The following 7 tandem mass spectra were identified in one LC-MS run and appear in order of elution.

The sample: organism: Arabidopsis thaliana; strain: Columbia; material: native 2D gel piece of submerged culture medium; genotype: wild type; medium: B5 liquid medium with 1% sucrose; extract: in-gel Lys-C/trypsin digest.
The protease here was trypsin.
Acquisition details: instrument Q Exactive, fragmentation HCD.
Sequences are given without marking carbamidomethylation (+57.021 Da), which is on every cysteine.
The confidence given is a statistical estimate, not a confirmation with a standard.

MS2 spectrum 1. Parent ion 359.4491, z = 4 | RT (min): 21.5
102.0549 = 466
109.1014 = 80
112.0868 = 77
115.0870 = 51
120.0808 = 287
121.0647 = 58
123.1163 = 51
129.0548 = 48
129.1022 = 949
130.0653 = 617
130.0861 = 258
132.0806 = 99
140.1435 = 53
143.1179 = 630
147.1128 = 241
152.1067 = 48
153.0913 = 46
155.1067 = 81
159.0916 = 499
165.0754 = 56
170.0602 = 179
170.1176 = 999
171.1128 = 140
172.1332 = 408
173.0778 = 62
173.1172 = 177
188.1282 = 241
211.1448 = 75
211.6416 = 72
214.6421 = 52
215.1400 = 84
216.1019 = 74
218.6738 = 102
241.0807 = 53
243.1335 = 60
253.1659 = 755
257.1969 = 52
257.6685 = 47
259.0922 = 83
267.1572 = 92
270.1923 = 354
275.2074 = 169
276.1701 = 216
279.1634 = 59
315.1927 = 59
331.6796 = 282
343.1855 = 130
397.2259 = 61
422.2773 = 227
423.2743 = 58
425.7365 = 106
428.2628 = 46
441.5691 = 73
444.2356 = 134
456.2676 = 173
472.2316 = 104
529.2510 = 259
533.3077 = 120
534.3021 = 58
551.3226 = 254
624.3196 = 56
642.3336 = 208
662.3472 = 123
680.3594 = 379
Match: LRWEGLEEFKK (very strong)
Calculated monoisotopic mass: 1433.7667 Da
Error: +0.4 ppm
Intensity explained: 54%
Precursor neutral mass: 1433.767 Da
Fragment assignments: 102.0549 -> imm(E), 112.0868 -> imm(R-NH3), 120.0808 -> imm(F), 129.1022 -> y1-H2O, 130.0861 -> y1-NH3, 147.1128 -> y1, 159.0916 -> imm(W), 211.6416 -> y3 2+, 253.1659 -> b2-NH3, 257.1969 -> y2-H2O, 267.1572 -> y4-H2O 2+, 270.1923 -> b2, 275.2074 -> y2, 331.6796 -> y5-H2O 2+, 397.2259 -> y6 2+, 422.2773 -> y3, 425.7365 -> y7 2+, 456.2676 -> b3, 472.2316 -> int. RWE, 529.2510 -> int. RWEG, 533.3077 -> y4-H2O, 551.3226 -> y4, 624.3196 -> b5-H2O, 642.3336 -> b5, 662.3472 -> y5-H2O, 680.3594 -> y5

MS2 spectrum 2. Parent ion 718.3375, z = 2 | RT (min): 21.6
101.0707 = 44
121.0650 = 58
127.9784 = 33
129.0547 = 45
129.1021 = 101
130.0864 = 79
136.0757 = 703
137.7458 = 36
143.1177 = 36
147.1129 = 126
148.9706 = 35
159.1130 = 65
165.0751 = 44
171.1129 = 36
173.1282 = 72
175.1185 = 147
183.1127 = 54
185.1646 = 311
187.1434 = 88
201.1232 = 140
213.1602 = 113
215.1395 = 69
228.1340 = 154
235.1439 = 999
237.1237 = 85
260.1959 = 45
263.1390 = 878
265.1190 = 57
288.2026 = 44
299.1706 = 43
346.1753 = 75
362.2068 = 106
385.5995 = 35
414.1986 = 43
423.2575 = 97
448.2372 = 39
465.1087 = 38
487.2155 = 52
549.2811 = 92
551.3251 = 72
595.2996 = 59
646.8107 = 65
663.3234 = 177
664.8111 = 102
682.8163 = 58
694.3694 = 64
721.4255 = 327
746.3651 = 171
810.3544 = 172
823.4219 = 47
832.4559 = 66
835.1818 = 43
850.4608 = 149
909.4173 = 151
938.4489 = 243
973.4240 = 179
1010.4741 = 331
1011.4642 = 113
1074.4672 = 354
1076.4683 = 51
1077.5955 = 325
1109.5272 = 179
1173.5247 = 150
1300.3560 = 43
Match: VYVTYM[Oxidation]NTCIR (very strong)
Calculated monoisotopic mass: 1434.6636 Da
Error: -2.2 ppm
Intensity explained: 56%
Precursor neutral mass: 1434.660 Da
Fragment assignments: 136.0757 -> imm(Y), 173.1282 -> int. VT-CO, 175.1185 -> y1, 183.1127 -> int. VT-H2O, 201.1232 -> int. VT, 235.1439 -> a2, 237.1237 -> int. TY-CO, 263.1390 -> b2, 265.1190 -> int. TY, 288.2026 -> y2, 362.2068 -> b3, 448.2372 -> y3, 487.2155 -> y7 2+, 549.2811 -> y4, 663.3234 -> y5, 746.3651 -> y6-CH4SO, 810.3544 -> y6, 909.4173 -> y7-CH4SO, 973.4240 -> y7, 1010.4741 -> y8-CH4SO, 1074.4672 -> y8

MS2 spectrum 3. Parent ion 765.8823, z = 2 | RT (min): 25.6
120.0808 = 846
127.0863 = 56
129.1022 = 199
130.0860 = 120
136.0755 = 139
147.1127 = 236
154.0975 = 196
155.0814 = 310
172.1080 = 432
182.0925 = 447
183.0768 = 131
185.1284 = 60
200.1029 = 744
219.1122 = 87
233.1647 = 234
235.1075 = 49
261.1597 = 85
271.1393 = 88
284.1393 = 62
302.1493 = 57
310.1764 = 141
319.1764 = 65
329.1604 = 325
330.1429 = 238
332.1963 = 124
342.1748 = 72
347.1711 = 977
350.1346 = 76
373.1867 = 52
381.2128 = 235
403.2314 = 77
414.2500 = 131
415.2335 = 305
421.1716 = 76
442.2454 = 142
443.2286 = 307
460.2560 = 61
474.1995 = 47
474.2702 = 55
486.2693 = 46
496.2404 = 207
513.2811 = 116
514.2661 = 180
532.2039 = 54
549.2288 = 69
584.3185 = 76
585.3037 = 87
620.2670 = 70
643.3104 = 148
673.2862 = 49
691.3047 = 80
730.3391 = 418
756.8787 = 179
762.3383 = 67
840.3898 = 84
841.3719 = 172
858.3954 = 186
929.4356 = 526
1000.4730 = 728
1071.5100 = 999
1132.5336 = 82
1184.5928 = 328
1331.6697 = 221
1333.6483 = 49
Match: QAFIAAAQSFDAYK (very strong)
Calculated monoisotopic mass: 1529.7514 Da
Error: -0.9 ppm
Intensity explained: 87%
Protein match: Endochitinase At2g43620 (At2g43620, O22841)
Precursor neutral mass: 1529.750 Da
Fragment assignments: 120.0808 -> imm(F), 129.1022 -> y1-H2O, 130.0860 -> y1-NH3, 136.0755 -> imm(Y), 147.1127 -> y1, 172.1080 -> a2, 182.0925 -> b2-H2O, 183.0768 -> b2-NH3, 185.1284 -> int. IA, 200.1029 -> b2, 219.1122 -> int. AF, 233.1647 -> int. FI-CO, 235.1075 -> int. SF, 261.1597 -> int. FI, 271.1393 -> int. AAQ, 310.1764 -> y2, 319.1764 -> a3, 329.1604 -> b3-H2O, 330.1429 -> b3-NH3, 332.1963 -> int. AFI, 342.1748 -> int. AAAQ, 347.1711 -> b3, 350.1346 -> int. SFD, 381.2128 -> y3, 403.2314 -> int. AFIA, 421.1716 -> int. SFDA, 442.2454 -> b4-H2O, 443.2286 -> b4-NH3, 460.2560 -> b4, 496.2404 -> y4, 513.2811 -> b5-H2O, 514.2661 -> b5-NH3, 584.3185 -> b6-H2O, 585.3037 -> b6-NH3, 643.3104 -> y5, 730.3391 -> y6, 756.8787 -> prec-H2O 2+, 840.3898 -> y7-H2O, 841.3719 -> y7-NH3, 858.3954 -> y7, 929.4356 -> y8, 1000.4730 -> y9, 1071.5100 -> y10, 1132.5336 -> b11-H2O, 1184.5928 -> y11, 1331.6697 -> y12

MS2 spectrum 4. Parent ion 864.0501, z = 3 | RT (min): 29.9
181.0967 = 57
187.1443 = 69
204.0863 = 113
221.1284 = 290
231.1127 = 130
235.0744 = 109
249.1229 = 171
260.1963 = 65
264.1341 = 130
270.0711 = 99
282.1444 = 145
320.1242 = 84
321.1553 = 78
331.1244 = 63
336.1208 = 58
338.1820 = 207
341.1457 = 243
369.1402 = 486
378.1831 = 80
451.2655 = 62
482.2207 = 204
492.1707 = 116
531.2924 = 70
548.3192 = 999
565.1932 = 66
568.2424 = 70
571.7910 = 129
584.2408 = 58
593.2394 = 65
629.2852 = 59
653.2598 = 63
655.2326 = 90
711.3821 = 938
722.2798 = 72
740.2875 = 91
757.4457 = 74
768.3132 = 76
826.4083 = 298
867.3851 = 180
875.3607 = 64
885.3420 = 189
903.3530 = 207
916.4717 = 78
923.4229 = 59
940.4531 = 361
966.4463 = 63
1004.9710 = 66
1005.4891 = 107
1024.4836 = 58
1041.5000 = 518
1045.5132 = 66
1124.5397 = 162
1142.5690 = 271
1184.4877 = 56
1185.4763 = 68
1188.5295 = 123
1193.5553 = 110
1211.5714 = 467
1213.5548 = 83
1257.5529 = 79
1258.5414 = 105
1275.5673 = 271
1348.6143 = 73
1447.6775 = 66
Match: FTFGDGDYPTTISM[Oxidation]TNDYPIYR (very strong)
Calculated monoisotopic mass: 2589.1370 Da
Error: -3.3 ppm
Intensity explained: 64%
Precursor neutral mass: 2589.128 Da
Fragment assignments: 221.1284 -> a2, 231.1127 -> b2-H2O, 235.0744 -> int. SM[Oxidation], 249.1229 -> b2, 320.1242 -> int. FGD, 321.1553 -> y2-NH3, 331.1244 -> int. TND, 336.1208 -> int. GDY, 338.1820 -> y2, 378.1831 -> b3-H2O, 451.2655 -> y3, 531.2924 -> y4-NH3, 548.3192 -> y4, 568.2424 -> b5, 629.2852 -> y10-H2O 2+, 711.3821 -> y5, 722.2798 -> b7-H2O, 740.2875 -> b7, 826.4083 -> y6, 875.3607 -> a8, 885.3420 -> b8-H2O, 903.3530 -> b8, 923.4229 -> y7-NH3, 940.4531 -> y7, 1041.5000 -> y8, 1124.5397 -> y9-CH4SO, 1184.4877 -> b11-H2O, 1188.5295 -> y9, 1211.5714 -> y10-CH4SO, 1257.5529 -> y10-H2O, 1258.5414 -> y10-NH3, 1275.5673 -> y10

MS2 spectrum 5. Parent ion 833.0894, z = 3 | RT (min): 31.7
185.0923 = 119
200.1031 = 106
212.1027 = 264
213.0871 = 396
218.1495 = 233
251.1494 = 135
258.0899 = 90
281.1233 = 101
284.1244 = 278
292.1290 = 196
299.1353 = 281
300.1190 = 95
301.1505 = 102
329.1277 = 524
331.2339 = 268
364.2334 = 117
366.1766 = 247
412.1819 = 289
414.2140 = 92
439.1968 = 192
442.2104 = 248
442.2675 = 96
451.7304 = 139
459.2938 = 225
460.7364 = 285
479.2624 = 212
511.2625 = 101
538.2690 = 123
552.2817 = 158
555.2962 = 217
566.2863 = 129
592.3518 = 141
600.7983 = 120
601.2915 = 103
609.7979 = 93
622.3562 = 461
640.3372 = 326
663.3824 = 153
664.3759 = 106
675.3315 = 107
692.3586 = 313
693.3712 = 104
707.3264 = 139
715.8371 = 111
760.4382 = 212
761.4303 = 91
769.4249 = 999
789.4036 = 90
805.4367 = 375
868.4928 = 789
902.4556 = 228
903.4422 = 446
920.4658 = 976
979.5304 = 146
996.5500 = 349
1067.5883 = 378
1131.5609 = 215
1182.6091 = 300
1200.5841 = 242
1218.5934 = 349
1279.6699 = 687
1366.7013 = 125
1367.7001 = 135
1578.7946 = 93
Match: CPALLHLDPNSPDAQVFYQLAK (very strong)
Calculated monoisotopic mass: 2496.2471 Da
Error: -0.3 ppm
Intensity explained: 89%
Precursor neutral mass: 2496.246 Da
Fragment assignments: 185.0923 -> int. SP, 200.1031 -> int. AQ, 212.1027 -> int. PN, 213.0871 -> int. DP, 218.1495 -> y2, 251.1494 -> int. LH, 258.0899 -> b2, 281.1233 -> int. PNS-H2O, 284.1244 -> int. PDA, 292.1290 -> int. YQ, 299.1353 -> int. PNS, 300.1190 -> int. SPD, 329.1277 -> b3, 331.2339 -> y3, 364.2334 -> int. LLH, 366.1766 -> int. HLD, 412.1819 -> int. PDAQ, 414.2140 -> a4, 439.1968 -> int. FYQ, 442.2104 -> b4, 442.2675 -> y4-NH3, 451.7304 -> b8-H2O 2+, 459.2938 -> y4, 460.7364 -> b8 2+, 479.2624 -> int. LHLD, 538.2690 -> int. QVFY, 552.2817 -> int. FYQL, 555.2962 -> b5, 566.2863 -> b10 2+, 600.7983 -> b11-H2O 2+, 601.2915 -> b11-NH3 2+, 609.7979 -> b11 2+, 622.3562 -> y5, 640.3372 -> y11 2+, 692.3586 -> b6, 707.3264 -> b13-NH3 2+, 715.8371 -> b13 2+, 769.4249 -> y6, 789.4036 -> y14 2+, 805.4367 -> b7, 868.4928 -> y7, 902.4556 -> b8-H2O, 920.4658 -> b8, 979.5304 -> y8-NH3, 996.5500 -> y8, 1067.5883 -> y9, 1131.5609 -> b10, 1182.6091 -> y10, 1200.5841 -> b11-H2O, 1218.5934 -> b11, 1279.6699 -> y11, 1366.7013 -> y12, 1367.7001 -> y12 iso1

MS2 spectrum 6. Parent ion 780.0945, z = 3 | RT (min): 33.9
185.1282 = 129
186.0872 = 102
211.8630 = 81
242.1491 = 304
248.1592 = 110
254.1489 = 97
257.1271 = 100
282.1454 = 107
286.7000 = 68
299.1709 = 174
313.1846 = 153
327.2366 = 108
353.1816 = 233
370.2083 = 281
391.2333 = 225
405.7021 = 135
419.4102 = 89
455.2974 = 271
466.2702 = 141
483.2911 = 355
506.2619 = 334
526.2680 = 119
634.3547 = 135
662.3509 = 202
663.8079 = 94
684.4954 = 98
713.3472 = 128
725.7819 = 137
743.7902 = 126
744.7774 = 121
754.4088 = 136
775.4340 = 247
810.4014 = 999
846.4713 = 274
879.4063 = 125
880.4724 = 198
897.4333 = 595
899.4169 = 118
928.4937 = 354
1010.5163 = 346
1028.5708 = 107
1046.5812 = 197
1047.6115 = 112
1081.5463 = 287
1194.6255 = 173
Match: ALQGLPPPVDGVLALSPGSSSFTK (strong)
Calculated monoisotopic mass: 2337.2580 Da
Error: +1.6 ppm
Intensity explained: 66%
Precursor neutral mass: 2337.262 Da
Fragment assignments: 185.1282 -> b2, 186.0872 -> int. QG, 242.1491 -> int. LQ, 248.1592 -> y2, 299.1709 -> int. LQG, 313.1846 -> b3, 353.1816 -> b4-NH3, 370.2083 -> b4, 391.2333 -> int. PPPV, 405.7021 -> y8 2+, 455.2974 -> a5, 466.2702 -> b5-NH3, 483.2911 -> b5, 506.2619 -> int. PPPVD, 713.3472 -> y7, 810.4014 -> y8, 879.4063 -> y9-H2O, 897.4333 -> y9, 928.4937 -> y19 2+, 1010.5163 -> y10, 1081.5463 -> y11, 1194.6255 -> y12

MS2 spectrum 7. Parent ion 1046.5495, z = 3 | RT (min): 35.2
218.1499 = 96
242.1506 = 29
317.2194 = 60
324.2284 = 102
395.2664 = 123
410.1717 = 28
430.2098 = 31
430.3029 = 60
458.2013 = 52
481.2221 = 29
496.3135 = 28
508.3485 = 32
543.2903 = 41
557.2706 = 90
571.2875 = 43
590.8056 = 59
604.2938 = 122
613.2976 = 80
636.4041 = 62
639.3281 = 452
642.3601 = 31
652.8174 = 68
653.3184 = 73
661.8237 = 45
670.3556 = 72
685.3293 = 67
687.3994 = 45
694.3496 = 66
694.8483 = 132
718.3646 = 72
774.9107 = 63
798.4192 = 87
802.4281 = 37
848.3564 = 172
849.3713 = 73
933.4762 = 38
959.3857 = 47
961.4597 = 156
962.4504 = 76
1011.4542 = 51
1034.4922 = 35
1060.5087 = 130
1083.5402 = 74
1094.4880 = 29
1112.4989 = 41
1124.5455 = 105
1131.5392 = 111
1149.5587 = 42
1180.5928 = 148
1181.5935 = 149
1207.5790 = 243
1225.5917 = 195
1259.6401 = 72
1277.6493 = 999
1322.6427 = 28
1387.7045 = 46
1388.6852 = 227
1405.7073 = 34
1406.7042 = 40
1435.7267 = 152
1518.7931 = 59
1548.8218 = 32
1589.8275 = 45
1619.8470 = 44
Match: IPSSWVQYYTPLLAIQPPSGHDAADIVAK (strong); else PISSWVQYYTPLLAIQPPSGHDAADIVAK (very weak)
The order of two neighbouring residues is in doubt.
Calculated monoisotopic mass: 3136.6233 Da
Error: +1.1 ppm
Intensity explained: 73%
Precursor neutral mass: 3136.627 Da
Fragment assignments for the leading candidate: 218.1499 -> y2, 242.1506 -> int. IQ, 317.2194 -> y3, 324.2284 -> int. PLL, 395.2664 -> int. PLLA, 430.3029 -> y4, 458.2013 -> int. PSSW, 508.3485 -> int. PLLAI, 543.2903 -> a5, 557.2706 -> int. PSSWV, 571.2875 -> b5, 590.8056 -> y12 2+, 636.4041 -> int. PLLAIQ, 639.3281 -> y13 2+, 642.3601 -> a6, 670.3556 -> b6, 685.3293 -> int. PSSWVQ, 687.3994 -> y7, 694.3496 -> y14-H2O 2+, 694.8483 -> y14-NH3 2+, 798.4192 -> b7, 802.4281 -> y8, 1083.5402 -> y11, 1124.5455 -> b9, 1180.5928 -> y12, 1181.5935 -> y12 iso1, 1207.5790 -> b10-H2O, 1225.5917 -> b10, 1259.6401 -> y13-H2O, 1277.6493 -> y13, 1322.6427 -> b11, 1387.7045 -> y14-H2O, 1388.6852 -> y14-NH3, 1405.7073 -> y14, 1406.7042 -> y14 iso1, 1435.7267 -> b12, 1518.7931 -> y15, 1548.8218 -> b13, 1589.8275 -> y16, 1619.8470 -> b14